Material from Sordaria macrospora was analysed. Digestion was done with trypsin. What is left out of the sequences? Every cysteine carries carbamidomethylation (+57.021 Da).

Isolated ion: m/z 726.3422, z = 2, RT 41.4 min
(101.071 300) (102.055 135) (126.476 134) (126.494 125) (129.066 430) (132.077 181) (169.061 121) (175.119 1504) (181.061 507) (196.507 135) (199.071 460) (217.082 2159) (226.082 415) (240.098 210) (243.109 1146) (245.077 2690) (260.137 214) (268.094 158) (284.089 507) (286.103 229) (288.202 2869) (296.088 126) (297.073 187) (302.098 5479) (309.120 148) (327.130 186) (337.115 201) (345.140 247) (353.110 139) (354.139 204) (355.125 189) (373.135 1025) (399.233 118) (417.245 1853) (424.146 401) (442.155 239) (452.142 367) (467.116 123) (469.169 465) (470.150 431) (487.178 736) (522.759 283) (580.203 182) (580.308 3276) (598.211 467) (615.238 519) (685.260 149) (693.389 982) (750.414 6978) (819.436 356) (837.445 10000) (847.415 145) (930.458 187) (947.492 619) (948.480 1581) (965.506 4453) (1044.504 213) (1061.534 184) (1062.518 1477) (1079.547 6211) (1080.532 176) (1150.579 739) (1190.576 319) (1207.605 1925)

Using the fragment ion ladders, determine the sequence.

Precursor at m/z 726.3422 and 2+, hence neutral mass 1450.670 Da.

From the C-terminus, the y series, with water plus one proton (19.018) as its origin:
y1 175.119: +156.101 = R
y2 288.202: +113.083 = L/I
y3 417.245: +129.043 = E
y4 580.308: +163.063 = Y
y5 693.389: +113.081 = L/I
y6 750.414: +57.025 = G
y7 837.445: +87.031 = S
y8 965.506: +128.061 = Q
y9 1079.547: +114.041 = N
y10 1150.579: +71.032 = A
y11 1207.605: +57.026 = G
Remainder from the last y ion to MH+: 244.07 = perhaps D + E, or M(+15.99) + P (order unknown)

b series, read from the N-terminus, starting from a proton (1.007):
b2 245.077: +244.070 = perhaps D + E, or M(+15.99) + P (order unknown)
b3 302.098: +57.021 = G
b4 373.135: +71.037 = A
b5 487.178: +114.043 = N
b6 615.238: +128.060 = Q

Putting the steps together: <gap 244.070>GANQSGLYELR. This is not a full sequence. Each L may be isoleucine.

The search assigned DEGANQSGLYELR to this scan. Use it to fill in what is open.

244.070 = DE (calculated 244.070)
Its calculated mass is 1450.669 Da, and the precursor gives 1450.670.

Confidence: 99%
Peak identities:
y1	175.12
y2	288.20
y3	417.25
y4	580.31
y5	693.39
y6	750.41
y7	837.45
y8	965.51
y9	1079.55
y10	1150.58
y11	1207.61
b2	245.08
b3	302.10
b4	373.14
b5	487.18
b6	615.24
y3-H2O	399.23
y7-H2O	819.44
y8-H2O	947.49
y8-NH3	948.48
y9-H2O	1061.53
y9-NH3	1062.52
y11-NH3	1190.58
b3-H2O	284.09
b4-H2O	355.13
b5-H2O	469.17
b5-NH3	470.15
b6-NH3	598.21
a2	217.08
a4	345.14
int GA	129.07
int NQ	243.11
immonium Q	101.07
immonium E	102.06